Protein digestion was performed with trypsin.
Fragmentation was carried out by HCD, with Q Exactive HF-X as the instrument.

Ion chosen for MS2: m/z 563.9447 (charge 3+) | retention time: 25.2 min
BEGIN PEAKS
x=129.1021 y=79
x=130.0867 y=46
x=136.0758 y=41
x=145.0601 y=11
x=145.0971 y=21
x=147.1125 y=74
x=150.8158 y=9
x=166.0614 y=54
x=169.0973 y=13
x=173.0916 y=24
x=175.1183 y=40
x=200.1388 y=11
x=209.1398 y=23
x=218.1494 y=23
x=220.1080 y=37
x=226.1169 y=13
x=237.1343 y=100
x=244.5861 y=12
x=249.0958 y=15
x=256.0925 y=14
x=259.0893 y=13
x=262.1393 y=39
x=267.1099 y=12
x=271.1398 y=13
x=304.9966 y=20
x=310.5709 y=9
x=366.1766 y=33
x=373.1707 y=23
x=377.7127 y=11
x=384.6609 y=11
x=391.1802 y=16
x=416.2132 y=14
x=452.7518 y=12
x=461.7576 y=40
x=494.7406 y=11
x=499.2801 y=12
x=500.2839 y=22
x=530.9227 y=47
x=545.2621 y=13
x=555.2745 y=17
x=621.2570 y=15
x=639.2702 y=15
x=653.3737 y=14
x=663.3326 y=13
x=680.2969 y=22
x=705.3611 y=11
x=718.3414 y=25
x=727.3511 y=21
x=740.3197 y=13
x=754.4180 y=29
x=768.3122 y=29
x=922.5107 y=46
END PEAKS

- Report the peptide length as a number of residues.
  Peptide length = 16 residues.

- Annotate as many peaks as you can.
  - 147.1125: y1
- 218.1494: y2
- 653.3737: y6
- 754.4180: y7
- 377.7127: y7++
- 922.5107: y9
- 461.7576: y9++
- 727.3511: y14++
- 530.9227: y15+++
- 237.1343: b2
- 366.1766: b3
- 639.2702: b6
- 768.3122: b7
- 384.6609: b7++
- 680.2969: b13++
- 129.1021: y1-H2O
- 130.0867: y1-NH3
- 200.1388: y2-H2O
- 452.7518: y9-H2O++
- 718.3414: y14-H2O++
- 621.2570: b6-H2O
- 209.1398: a2
- 740.3197: a7
- 145.0601: int(GS)
- 145.0971: int(AT-CO)
- 169.0973: int(PA)
- 173.0916: int(AT)
- 249.0958: int(HE-H2O)
- 267.1099: int(HE)

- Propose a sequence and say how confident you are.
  {"VHEGSEEPATHNALAK": 0.99}